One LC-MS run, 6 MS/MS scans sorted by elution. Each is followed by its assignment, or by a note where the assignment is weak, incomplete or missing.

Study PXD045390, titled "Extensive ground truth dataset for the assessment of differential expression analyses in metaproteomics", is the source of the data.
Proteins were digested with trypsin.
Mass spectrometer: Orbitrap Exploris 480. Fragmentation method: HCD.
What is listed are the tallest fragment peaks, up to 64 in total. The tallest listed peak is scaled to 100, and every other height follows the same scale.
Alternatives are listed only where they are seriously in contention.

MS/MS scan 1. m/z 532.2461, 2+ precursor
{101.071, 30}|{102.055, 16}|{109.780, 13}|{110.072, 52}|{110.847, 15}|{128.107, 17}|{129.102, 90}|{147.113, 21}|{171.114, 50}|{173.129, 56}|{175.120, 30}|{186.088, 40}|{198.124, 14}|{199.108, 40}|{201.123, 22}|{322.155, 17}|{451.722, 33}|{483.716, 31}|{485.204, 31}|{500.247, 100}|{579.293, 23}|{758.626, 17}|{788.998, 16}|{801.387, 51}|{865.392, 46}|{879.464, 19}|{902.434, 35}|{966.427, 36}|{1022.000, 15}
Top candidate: unidentified
Precursor neutral mass: 1062.478 Da

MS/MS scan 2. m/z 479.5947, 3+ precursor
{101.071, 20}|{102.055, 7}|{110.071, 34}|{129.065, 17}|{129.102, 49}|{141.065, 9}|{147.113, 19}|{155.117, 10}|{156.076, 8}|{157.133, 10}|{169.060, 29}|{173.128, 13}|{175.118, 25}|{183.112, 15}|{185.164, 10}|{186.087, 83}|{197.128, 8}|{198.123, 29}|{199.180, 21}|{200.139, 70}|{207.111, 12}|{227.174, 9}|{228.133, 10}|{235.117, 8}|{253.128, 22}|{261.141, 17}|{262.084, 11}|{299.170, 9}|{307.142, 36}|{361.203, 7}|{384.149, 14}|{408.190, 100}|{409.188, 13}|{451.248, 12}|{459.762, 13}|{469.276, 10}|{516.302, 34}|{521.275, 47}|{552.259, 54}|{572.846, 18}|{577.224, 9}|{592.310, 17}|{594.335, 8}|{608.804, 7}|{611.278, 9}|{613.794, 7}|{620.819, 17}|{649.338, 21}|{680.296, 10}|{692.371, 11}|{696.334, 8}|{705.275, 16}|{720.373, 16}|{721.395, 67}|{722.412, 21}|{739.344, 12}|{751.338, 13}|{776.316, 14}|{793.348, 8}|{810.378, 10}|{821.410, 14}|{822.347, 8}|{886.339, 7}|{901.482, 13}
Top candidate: unassigned
Precursor neutral mass: 1435.762 Da

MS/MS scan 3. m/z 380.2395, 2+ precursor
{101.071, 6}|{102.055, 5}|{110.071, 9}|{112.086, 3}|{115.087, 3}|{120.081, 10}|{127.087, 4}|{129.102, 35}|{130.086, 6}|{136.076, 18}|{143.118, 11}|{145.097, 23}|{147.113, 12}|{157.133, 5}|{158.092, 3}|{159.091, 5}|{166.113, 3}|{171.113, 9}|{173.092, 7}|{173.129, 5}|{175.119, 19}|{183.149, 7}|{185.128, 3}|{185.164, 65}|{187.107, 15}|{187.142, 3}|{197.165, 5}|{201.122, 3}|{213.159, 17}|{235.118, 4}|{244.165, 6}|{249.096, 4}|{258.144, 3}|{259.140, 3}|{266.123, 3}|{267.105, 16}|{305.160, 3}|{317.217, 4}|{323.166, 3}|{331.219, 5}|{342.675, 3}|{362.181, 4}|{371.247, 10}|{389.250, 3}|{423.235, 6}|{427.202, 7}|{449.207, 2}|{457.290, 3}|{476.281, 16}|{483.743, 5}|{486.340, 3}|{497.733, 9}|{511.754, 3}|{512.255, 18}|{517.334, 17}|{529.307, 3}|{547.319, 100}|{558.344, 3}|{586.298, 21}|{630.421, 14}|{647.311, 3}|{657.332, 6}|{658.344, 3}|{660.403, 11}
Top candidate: VIASITR
ID confidence: 0.90
Other contenders: n/a
Mods: none; Monoisotopic mass: 758.4650 Da; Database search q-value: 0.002; Precursor neutral mass: 758.464 Da; Residues whose order the peaks leave open: I5-T6
Ions assigned:
{101.071, 6} <?>|{102.055, 5} <?>|{110.071, 9} <?>|{112.086, 3} <immonium R-NH3>|{115.087, 3} <?>|{120.081, 10} <?>|{127.087, 4} <?>|{129.102, 35} <?>|{130.086, 6} <?>|{136.076, 18} <?>|{143.118, 11} <?>|{145.097, 23} <?>|{147.113, 12} <?>|{157.133, 5} <?>|{158.092, 3} <y1-NH3>|{159.091, 5} <?>|{166.113, 3} <?>|{171.113, 9} <?>|{173.092, 7} <?>|{173.129, 5} <?>|{175.119, 19} <y1>|{183.149, 7} <?>|{185.128, 3} <?>|{185.164, 65} <a2>|{187.107, 15} <?>|{187.142, 3} <?>|{197.165, 5} <?>|{201.122, 3} <?>|{213.159, 17} <b2>|{235.118, 4} <?>|{244.165, 6} <?>|{249.096, 4} <?>|{258.144, 3} <?>|{259.140, 3} <y2-NH3>|{266.123, 3} <?>|{267.105, 16} <?>|{305.160, 3} <?>|{317.217, 4} <?>|{323.166, 3} <?>|{331.219, 5} <?>|{342.675, 3} <?>|{362.181, 4} <?>|{371.247, 10} <?>|{389.250, 3} <y3>|{423.235, 6} <?>|{427.202, 7} <?>|{449.207, 2} <?>|{457.290, 3} <?>|{476.281, 16} <y4>|{483.743, 5} <?>|{486.340, 3} <?>|{497.733, 9} <?>|{511.754, 3} <?>|{512.255, 18} <?>|{517.334, 17} <?>|{529.307, 3} <y5-H2O>|{547.319, 100} <y5>|{558.344, 3} <?>|{586.298, 21} <?>|{630.421, 14} <?>|{647.311, 3} <?>|{657.332, 6} <?>|{658.344, 3} <?>|{660.403, 11} <y6>

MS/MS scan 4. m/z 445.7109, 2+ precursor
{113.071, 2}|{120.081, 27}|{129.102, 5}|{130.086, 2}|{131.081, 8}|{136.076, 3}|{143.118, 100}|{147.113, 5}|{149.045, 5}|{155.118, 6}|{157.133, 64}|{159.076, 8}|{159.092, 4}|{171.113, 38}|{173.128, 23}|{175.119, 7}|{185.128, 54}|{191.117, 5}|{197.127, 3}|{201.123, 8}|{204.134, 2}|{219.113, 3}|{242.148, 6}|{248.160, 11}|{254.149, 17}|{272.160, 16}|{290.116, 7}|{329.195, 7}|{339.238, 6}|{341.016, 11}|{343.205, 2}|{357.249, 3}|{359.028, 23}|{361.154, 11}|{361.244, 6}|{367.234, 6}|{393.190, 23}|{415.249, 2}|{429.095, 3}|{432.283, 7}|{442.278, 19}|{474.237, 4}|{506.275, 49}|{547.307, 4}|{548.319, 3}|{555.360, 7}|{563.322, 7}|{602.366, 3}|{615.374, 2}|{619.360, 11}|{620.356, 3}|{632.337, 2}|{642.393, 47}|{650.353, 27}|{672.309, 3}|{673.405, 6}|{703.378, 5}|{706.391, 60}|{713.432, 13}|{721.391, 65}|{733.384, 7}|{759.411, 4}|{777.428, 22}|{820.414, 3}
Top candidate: no reliable match
Precursor neutral mass: 889.407 Da
Several fragments fit a peptide of similar m/z: LASIIAM(ox)R (2+, m/z 445.76): y1 175.119, b2 185.128, b3 272.160, y3 393.190, y4 506.275, y5 619.360, y6 706.391, y7 777.428

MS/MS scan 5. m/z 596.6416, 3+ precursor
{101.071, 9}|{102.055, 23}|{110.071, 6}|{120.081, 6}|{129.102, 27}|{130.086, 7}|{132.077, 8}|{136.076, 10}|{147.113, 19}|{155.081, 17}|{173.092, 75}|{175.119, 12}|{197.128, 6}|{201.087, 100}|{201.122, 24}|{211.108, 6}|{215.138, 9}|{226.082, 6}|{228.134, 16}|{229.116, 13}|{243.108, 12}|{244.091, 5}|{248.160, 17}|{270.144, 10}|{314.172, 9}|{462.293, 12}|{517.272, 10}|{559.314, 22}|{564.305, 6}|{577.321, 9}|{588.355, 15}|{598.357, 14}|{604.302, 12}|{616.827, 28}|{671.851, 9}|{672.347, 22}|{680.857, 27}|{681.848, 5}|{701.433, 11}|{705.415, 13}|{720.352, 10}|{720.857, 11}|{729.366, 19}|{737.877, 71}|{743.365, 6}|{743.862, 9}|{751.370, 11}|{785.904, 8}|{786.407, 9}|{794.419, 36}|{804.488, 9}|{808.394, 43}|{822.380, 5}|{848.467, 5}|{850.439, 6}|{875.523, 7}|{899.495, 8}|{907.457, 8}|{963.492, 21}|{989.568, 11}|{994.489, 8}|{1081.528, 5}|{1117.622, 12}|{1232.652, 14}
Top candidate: no reliable match
Precursor neutral mass: 1786.903 Da

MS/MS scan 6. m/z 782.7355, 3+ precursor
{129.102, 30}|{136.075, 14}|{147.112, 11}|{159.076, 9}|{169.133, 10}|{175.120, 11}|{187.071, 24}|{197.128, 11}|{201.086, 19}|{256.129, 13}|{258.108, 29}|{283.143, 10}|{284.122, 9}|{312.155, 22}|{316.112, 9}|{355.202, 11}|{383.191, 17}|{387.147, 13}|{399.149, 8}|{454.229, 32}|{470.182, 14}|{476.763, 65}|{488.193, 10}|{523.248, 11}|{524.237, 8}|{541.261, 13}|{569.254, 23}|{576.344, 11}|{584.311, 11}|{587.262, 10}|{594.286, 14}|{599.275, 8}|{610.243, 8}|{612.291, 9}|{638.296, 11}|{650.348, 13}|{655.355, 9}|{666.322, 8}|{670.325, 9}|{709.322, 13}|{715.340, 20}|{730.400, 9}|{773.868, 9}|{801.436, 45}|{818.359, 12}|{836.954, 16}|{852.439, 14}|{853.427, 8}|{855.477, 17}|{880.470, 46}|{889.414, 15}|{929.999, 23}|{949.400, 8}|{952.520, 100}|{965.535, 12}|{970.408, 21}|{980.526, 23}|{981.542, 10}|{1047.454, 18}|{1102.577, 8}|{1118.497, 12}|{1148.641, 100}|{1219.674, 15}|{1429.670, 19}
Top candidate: ADAETVSAPVDAAPVPPSEAARPK
ID confidence: 0.99
Other contenders: n/a
Mods: none; Monoisotopic mass: 2345.1863 Da; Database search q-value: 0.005; Precursor neutral mass: 2345.185 Da; Residues whose order the peaks leave open: A1-D2, P9-A12, P14-V15, P17-P23
Ions assigned:
{129.102, 30} <y1-H2O>|{136.075, 14} <?>|{147.112, 11} <y1>|{159.076, 9} <a2>|{169.133, 10} <int PV-CO>|{175.120, 11} <?>|{187.071, 24} <b2>|{197.128, 11} <int PV>|{201.086, 19} <int AE>|{256.129, 13} <int SAP>|{258.108, 29} <b3>|{283.143, 10} <?>|{284.122, 9} <?>|{312.155, 22} <int PVD>|{316.112, 9} <int DAE>|{355.202, 11} <?>|{383.191, 17} <int APVD>|{387.147, 13} <b4>|{399.149, 8} <?>|{454.229, 32} <int PVDAA>|{470.182, 14} <b5-H2O>|{476.763, 65} <y9++>|{488.193, 10} <b5>|{523.248, 11} <?>|{524.237, 8} <?>|{541.261, 13} <?>|{569.254, 23} <b6-H2O>|{576.344, 11} <?>|{584.311, 11} <?>|{587.262, 10} <b6>|{594.286, 14} <?>|{599.275, 8} <?>|{610.243, 8} <?>|{612.291, 9} <?>|{638.296, 11} <?>|{650.348, 13} <?>|{655.355, 9} <?>|{666.322, 8} <?>|{670.325, 9} <?>|{709.322, 13} <?>|{715.340, 20} <?>|{730.400, 9} <?>|{773.868, 9} <?>|{801.436, 45} <y16++>|{818.359, 12} <?>|{836.954, 16} <y17++>|{852.439, 14} <?>|{853.427, 8} <?>|{855.477, 17} <y8>|{880.470, 46} <y18++>|{889.414, 15} <?>|{929.999, 23} <y19++>|{949.400, 8} <?>|{952.520, 100} <y9>|{965.535, 12} <?>|{970.408, 21} <?>|{980.526, 23} <y20++>|{981.542, 10} <?>|{1047.454, 18} <?>|{1102.577, 8} <?>|{1118.497, 12} <?>|{1148.641, 100} <y11>|{1219.674, 15} <y12>|{1429.670, 19} <?>